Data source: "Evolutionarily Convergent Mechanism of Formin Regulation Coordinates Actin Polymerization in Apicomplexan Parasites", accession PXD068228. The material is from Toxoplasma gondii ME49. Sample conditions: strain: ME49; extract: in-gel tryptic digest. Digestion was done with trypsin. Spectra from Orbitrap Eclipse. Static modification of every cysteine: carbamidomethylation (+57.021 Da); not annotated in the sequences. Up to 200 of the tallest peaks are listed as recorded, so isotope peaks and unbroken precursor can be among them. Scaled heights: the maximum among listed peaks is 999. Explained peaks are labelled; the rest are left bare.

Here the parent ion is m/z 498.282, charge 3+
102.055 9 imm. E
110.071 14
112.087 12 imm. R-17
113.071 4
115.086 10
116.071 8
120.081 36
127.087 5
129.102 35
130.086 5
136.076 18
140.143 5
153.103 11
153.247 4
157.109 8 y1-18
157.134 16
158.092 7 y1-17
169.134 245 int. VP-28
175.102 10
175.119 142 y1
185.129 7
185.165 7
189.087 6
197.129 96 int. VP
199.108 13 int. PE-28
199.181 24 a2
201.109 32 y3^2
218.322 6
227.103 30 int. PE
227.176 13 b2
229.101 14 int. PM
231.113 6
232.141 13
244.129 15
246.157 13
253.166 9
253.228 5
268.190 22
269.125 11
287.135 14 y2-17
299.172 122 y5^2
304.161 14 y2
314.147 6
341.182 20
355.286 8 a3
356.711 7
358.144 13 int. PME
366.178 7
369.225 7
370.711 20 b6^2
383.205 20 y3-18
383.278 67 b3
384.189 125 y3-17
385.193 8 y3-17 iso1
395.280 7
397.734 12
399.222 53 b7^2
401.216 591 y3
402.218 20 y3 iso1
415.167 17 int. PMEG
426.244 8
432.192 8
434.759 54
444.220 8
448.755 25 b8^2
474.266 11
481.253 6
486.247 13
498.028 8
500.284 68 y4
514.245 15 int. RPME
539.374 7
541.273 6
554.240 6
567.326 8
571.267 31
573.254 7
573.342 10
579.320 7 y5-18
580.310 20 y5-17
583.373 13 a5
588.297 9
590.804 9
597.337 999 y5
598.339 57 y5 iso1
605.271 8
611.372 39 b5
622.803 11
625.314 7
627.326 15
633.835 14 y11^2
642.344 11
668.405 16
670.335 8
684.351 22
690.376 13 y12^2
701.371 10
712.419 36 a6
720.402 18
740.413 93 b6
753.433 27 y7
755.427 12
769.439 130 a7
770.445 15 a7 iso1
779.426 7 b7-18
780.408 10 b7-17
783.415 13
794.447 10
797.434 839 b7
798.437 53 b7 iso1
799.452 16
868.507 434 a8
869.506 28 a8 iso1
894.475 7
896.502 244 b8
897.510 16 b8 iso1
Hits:
- LLRPMEGVPVPER (firm, 99%)
PTMs: none | Monoisotopic mass: 1491.8232 Da | Matched intensity: 87% | Protein match: Ribosomal protein RPL7 (RPL7, A0A125YUF7) | Species: Toxoplasma gondii | Neutral mass: 1491.824 Da | Order not shown by the fragments: P4-M5